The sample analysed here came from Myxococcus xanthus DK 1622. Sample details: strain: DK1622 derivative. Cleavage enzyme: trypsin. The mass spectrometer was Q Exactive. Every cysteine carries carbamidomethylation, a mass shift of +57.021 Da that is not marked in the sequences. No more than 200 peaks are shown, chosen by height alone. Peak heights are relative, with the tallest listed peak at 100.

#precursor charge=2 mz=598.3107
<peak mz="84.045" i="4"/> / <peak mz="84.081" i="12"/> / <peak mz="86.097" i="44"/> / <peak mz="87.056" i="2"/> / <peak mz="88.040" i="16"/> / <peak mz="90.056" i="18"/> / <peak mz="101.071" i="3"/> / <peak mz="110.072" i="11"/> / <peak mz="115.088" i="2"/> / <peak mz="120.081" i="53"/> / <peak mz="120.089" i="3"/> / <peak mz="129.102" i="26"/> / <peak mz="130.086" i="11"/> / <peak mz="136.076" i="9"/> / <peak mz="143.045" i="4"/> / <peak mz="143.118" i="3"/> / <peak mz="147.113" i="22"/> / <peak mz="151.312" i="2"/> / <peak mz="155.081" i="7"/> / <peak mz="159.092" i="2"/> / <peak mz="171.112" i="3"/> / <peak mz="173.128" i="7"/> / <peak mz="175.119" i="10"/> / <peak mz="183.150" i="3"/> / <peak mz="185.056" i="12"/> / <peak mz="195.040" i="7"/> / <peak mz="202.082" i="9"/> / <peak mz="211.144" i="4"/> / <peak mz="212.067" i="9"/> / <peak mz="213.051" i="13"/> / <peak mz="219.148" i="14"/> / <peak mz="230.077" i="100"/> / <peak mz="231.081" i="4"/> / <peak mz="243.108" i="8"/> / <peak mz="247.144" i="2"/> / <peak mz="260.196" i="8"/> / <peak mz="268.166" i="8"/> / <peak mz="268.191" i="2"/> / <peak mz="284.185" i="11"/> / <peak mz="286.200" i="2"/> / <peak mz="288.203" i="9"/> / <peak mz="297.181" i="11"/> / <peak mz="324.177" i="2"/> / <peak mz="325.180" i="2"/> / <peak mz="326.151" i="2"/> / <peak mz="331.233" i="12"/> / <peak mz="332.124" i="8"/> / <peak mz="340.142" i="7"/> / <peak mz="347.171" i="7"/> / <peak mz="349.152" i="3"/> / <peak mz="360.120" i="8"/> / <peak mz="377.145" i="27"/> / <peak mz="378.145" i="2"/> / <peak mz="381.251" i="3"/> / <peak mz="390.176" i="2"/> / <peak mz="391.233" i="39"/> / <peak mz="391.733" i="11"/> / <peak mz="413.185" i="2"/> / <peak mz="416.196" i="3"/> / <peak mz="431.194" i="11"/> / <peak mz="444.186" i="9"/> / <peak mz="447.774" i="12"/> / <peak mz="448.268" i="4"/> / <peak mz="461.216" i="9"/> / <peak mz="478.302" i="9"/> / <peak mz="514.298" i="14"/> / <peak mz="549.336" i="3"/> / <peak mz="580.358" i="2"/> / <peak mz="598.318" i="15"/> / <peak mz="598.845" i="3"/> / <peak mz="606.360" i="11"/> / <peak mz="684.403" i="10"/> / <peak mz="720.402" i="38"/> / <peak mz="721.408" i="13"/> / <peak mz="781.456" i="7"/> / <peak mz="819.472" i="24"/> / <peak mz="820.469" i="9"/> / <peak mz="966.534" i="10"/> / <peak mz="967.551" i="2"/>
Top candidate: DNFVNGAFAIK (prob. 0.99)
Monoisotopic mass: 1194.6033 Da; Mass error: +2.9 ppm; From protein: Alginate export domain-containing protein (MXAN_3830, Q1D5R1); Location: 97-107; Protein's organism: Myxococcus xanthus; Measured neutral mass: 1194.607 Da; Order not fixed by the main ion series: D1-N2
Ions assigned:
84.08 Imm-K-NH3
86.10 Imm-L/I
87.06 Imm-N
88.04 a1
120.08 Imm-F
129.10 y1-H2O
130.09 y1-NH3
147.11 y1
202.08 a2
212.07 b2-H2O
213.05 b2-NH3
219.15 internal FV-CO
230.08 b2
231.08 b2 13C
243.11 internal NGA
247.14 internal FV
260.20 y2
331.23 y3
347.17 internal GAFA
349.15 a3
360.12 b3-NH3
377.15 b3
378.15 b3 13C
390.18 internal NGAF
478.30 y4
549.34 y5
606.36 y6
720.40 y7
721.41 y7 13C
819.47 y8
820.47 y8 13C
966.53 y9